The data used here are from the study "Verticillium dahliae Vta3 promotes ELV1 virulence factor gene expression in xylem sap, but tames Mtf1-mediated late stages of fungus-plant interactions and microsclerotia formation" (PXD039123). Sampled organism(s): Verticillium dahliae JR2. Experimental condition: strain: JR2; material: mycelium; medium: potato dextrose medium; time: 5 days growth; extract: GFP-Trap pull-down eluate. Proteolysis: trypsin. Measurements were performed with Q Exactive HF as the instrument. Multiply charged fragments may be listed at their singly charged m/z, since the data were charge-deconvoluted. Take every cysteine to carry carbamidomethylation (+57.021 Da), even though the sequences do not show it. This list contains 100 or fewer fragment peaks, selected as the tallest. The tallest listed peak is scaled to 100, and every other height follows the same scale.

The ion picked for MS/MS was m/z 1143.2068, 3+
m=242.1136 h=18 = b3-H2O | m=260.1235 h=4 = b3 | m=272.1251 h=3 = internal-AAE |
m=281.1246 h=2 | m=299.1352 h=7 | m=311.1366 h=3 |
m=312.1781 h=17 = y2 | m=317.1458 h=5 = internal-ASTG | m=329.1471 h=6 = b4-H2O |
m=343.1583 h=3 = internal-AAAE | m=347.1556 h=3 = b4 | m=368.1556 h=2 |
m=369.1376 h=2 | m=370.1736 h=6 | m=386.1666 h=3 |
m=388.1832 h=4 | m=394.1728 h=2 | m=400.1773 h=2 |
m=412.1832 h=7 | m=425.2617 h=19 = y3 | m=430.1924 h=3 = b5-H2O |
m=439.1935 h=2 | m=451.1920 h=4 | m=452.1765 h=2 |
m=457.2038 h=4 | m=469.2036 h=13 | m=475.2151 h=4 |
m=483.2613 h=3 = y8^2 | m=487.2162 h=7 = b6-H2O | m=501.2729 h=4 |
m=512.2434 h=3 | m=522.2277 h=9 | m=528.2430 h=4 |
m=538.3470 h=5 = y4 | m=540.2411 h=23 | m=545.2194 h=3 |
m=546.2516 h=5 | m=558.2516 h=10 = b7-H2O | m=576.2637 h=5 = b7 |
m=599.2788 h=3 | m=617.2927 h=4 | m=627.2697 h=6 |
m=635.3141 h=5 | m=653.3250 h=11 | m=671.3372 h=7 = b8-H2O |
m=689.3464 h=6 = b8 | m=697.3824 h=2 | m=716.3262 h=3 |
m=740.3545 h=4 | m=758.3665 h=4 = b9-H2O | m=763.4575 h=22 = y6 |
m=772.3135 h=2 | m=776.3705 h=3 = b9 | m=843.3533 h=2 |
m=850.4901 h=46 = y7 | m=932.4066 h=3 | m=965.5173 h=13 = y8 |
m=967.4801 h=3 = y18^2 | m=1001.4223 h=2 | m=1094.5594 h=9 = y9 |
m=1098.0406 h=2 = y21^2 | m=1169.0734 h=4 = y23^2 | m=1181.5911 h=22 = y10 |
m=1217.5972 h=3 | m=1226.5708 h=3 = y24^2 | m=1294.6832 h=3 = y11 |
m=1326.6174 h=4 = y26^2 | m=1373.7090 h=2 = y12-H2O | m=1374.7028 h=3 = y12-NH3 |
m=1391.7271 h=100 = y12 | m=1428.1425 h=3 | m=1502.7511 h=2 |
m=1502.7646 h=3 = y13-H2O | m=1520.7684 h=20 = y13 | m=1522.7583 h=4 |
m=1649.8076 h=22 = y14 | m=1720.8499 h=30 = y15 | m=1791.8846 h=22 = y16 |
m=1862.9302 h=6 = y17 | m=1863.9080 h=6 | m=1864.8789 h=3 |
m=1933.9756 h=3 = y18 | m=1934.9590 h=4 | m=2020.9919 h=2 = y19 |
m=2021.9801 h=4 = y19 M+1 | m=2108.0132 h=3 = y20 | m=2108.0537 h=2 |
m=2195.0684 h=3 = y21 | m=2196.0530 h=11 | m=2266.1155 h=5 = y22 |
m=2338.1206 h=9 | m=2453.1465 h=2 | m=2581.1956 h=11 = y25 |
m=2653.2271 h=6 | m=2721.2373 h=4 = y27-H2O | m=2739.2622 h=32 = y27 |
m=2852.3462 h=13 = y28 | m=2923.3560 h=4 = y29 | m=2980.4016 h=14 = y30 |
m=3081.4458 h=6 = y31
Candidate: STASTGALSAEDAASSSAAAAEEPLSEDSPQILHR (prob. 99%)
Modified residues: none | Chemical formula: C140H227N41O59 | Monoisotopic mass: 3426.6023 Da | Error: -1.1 ppm | Protein match: Globin-sensor domain-containing protein (BJF96_g12, A0AA44WUN3) | Residues: 76-110 | Species: Verticillium dahliae | Observed mass: 3426.599 Da | Order taken from the database: S1-A3, P30-Q31, H34-R35